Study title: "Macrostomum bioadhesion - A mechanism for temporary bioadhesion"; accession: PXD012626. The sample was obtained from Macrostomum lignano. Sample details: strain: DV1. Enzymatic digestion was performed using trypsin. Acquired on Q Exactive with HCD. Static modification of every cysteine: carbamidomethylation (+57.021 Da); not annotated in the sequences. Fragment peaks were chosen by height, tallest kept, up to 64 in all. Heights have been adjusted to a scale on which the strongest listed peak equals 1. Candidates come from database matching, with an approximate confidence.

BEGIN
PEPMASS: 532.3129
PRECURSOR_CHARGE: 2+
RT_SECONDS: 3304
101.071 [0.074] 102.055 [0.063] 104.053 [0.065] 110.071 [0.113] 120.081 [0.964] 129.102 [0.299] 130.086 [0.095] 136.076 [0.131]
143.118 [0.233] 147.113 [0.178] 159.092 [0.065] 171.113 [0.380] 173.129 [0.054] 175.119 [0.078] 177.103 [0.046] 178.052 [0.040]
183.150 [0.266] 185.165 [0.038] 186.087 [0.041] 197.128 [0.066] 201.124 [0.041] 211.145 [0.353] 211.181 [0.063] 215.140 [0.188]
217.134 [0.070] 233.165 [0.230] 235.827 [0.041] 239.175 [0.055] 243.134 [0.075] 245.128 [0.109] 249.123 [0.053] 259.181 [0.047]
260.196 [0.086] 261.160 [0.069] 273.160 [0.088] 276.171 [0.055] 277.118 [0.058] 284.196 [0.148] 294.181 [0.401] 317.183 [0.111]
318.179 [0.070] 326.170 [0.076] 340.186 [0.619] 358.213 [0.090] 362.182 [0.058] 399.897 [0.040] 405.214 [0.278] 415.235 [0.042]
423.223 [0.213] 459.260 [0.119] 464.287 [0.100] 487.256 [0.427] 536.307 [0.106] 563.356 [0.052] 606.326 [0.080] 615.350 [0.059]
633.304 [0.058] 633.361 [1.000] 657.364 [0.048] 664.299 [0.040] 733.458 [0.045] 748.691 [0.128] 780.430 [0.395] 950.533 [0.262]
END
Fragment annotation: y1 (147.113), y2 (294.181), y3 (423.223), y4 (536.307), y5 (633.361), y5 2+ (317.183), y6 (780.430), y8 (950.533), b2 (171.113), b3 (284.196), y1-H2O (129.102), y1-NH3 (130.086), y2-H2O (276.171), y3-H2O (405.214), y5-H2O (615.350), a2 (143.118), int. PL-CO (183.150), int. PL (211.145), int. LE-CO (215.140), int. FP-CO (217.134), int. IF-CO (233.165), int. LE (243.134), int. FP (245.128), int. EF-CO (249.123), int. IF (261.160), int. EF (277.118), int. GIF (318.179), int. PLE (340.186), int. IFP (358.213), int. GIFP (415.235), int. FPLE (487.256), imm E (102.055), imm F (120.081)
Best candidate: IGIFPLEFK
Assignment confidence: 0.99
Other contenders: none found
Formula: C54H82N10O12
Monoisotopic mass: 1062.6114 Da
Precursor mass error: -0.1 ppm
Order taken from the database: none